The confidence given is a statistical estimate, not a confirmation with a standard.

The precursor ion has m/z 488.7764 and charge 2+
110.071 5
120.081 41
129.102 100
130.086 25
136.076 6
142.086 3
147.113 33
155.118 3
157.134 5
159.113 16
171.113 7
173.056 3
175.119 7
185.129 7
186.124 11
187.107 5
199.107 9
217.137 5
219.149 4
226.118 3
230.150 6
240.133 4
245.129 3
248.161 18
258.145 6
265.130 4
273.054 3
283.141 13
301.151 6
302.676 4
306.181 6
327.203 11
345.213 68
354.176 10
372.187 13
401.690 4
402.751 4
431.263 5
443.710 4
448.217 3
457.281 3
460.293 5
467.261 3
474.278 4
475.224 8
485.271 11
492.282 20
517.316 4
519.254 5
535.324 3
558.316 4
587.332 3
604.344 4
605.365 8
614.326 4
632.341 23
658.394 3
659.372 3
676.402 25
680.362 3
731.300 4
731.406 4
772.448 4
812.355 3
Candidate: DGKALFPTK 99%
Calculated monoisotopic mass: 975.5389 Da
Error: -0.7 ppm
Intensity explained: 78%
Peak identities: 120.081 = Imm-F | 129.102 = y1-18 | 130.086 = y1-17 | 147.113 = y1 | 157.134 = AL-28 internal | 171.113 = PT-28 internal | 173.056 = b2 | 185.129 = AL internal | 186.124 = GK internal | 199.107 = PT internal | 230.150 = y2-18 | 245.129 = FP internal | 248.161 = y2 | 283.141 = b3-18 | 301.151 = b3 | 327.203 = y3-18 | 345.213 = y3 | 354.176 = b4-18 | 372.187 = b4 | 402.751 = y7(2+) | 431.263 = y8(2+) | 457.281 = a5 | 460.293 = KALF internal | 467.261 = b5-18 | 485.271 = b5 | 492.282 = y4 | 604.344 = a6 | 605.365 = y5 | 614.326 = b6-18 | 632.341 = b6 | 658.394 = y6-18 | 659.372 = y6-17 | 676.402 = y6

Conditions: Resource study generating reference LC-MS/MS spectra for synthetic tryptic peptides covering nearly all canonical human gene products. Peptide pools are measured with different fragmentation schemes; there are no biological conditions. Sample details: run type: standard. How were the ions fragmented? By HCD. Source: synthetic peptides.